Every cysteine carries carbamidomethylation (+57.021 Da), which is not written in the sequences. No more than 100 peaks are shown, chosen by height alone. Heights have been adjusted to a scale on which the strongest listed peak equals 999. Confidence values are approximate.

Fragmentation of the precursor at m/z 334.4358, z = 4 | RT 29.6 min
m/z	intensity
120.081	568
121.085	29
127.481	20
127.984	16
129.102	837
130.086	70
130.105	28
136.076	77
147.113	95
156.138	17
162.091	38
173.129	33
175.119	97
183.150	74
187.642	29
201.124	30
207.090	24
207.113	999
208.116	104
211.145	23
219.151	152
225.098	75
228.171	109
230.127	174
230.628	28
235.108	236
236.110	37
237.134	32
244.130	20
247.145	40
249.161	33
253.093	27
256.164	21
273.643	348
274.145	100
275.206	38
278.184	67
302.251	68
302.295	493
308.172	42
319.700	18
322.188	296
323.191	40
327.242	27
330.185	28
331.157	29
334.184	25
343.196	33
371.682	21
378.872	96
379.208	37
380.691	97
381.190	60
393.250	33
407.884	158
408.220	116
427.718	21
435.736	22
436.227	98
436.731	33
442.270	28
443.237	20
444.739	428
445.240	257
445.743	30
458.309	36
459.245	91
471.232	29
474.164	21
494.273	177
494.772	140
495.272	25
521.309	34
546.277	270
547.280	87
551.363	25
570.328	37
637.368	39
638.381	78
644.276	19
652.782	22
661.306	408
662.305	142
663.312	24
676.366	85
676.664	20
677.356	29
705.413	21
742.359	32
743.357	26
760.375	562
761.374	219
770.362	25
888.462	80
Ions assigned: 175.119 (y1+), 322.188 (y2+), 459.245 (y3+), 230.127 (y3++), 546.277 (y4+), 273.643 (y4++), 661.306 (y5+), 331.157 (y5++), 760.375 (y6+), 380.691 (y6++), 888.462 (y7+), 444.739 (y7++), 494.273 (y8++), 378.872 (y9+++), 407.884 (y10+++), 201.124 (b2+), 644.276 (y5-NH3+), 742.359 (y6-H2O+), 371.682 (y6-H2O++), 435.736 (y7-H2O++), 436.227 (y7-NH3++), 173.129 (a2+), 207.113 (int. SF-CO), 219.151 (int. FV-CO), 225.098 (int. SH), 228.171 (int. VK), 235.108 (int. SF), 247.145 (int. FV), 327.242 (int. VKV), 343.196 (int. KVD), 120.081 (Imm-F), 121.085 (Imm-F iso1), 208.116 (int. SF-CO iso1), 230.628 (y3++ iso1), 236.110 (int. SF iso1), 274.145 (y4++ iso1), 323.191 (y2+ iso1), 379.208 (y9+++ iso1), 381.190 (y6++ iso1), 408.220 (y10+++ iso1), 436.731 (y7-NH3++ iso1), 445.240 (y7++ iso1), 445.743 (y7++ iso2), 494.772 (y8++ iso1), 495.272 (y8++ iso2), 547.280 (y4+ iso1), 662.305 (y5+ iso1), 663.312 (y5+ iso2), 743.357 (y6-H2O+ iso1), 761.374 (y6+ iso1)
Peptide: LSFVKVDSHFR 99%
Theoretical neutral mass: 1333.7143 Da | Mass error: -0.1 ppm | Protein: Alpha-2-macroglobulin (A2M, P01023) | Position in protein: 350-360 | Organism: Homo sapiens | Order not shown by the fragments: none

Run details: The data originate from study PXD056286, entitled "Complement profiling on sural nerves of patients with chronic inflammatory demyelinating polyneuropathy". Sample organism: Homo sapiens. Protease used: trypsin. Measured on Q Exactive HF (HCD).